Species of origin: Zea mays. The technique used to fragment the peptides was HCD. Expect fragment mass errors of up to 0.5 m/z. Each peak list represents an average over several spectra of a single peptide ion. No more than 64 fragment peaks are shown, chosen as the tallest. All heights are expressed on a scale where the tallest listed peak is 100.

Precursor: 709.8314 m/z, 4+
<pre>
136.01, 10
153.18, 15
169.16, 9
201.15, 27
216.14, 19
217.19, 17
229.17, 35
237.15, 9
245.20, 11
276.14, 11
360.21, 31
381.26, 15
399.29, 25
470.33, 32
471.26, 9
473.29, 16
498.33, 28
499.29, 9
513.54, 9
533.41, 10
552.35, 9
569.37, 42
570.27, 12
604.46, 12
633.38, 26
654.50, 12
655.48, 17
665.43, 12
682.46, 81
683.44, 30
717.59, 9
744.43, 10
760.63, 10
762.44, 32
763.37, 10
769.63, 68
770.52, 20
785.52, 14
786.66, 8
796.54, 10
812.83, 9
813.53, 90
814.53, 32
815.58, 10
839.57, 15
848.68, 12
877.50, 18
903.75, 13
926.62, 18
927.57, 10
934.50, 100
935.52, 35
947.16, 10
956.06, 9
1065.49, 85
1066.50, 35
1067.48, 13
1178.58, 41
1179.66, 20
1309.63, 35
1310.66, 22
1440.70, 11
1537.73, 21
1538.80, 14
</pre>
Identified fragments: 136.01 [Y immonium] | 245.20 [b(2)-NH3] | 276.14 [y(2)] | 381.26 [b(3)-H2O] | 399.29 [b(3)] | 470.33 [y(4)] | 471.26 [y(4) isotope] | 498.33 [b(4)] | 499.29 [b(4) isotope] | 513.54 [y(13)+++] | 533.41 [y(9)++] | 552.35 [b(5)-NH3] | 569.37 [b(5)] | 570.27 [b(5) isotope] | 633.38 [y(5)] | 654.50 [a(6)] | 655.48 [y(11)++] | 665.43 [b(6)-NH3] | 682.46 [b(6)] | 683.44 [b(6) isotope] | 744.43 [y(6)-H2O] | 760.63 [y(13)-H2O++] | 762.44 [y(6)] | 763.37 [y(6) isotope] | 769.63 [y(13)++] | 785.52 [a(7)] | 796.54 [b(7)-NH3] | 813.53 [b(7)] | 814.53 [b(7) isotope] | 839.57 [y(15)-H2O++] | 848.68 [y(15)++] | 877.50 [y(7)] | 926.62 [b(8)] | 927.57 [b(8) isotope] | 934.50 [y(8)] | 935.52 [y(8) isotope] | 947.16 [y(17)-H2O++] | 956.06 [y(17)++] | 1065.49 [y(9)] | 1066.50 [y(9) isotope] | 1178.58 [y(10)] | 1179.66 [y(10) isotope] | 1309.63 [y(11)] | 1310.66 [y(11) isotope] | 1440.70 [y(12)] | 1537.73 [y(13)] | 1538.80 [y(13) isotope]
Likeliest peptide: NFHVALMISQGTPMMLMGDEYGHTR
Probability: 0.99
Alternative assignments: none in contention
Modifications: none
Chemical formula: C122H190N34O36S4
Share of listed intensity explained: 81%
Backbone bonds with an ion: 18 of 24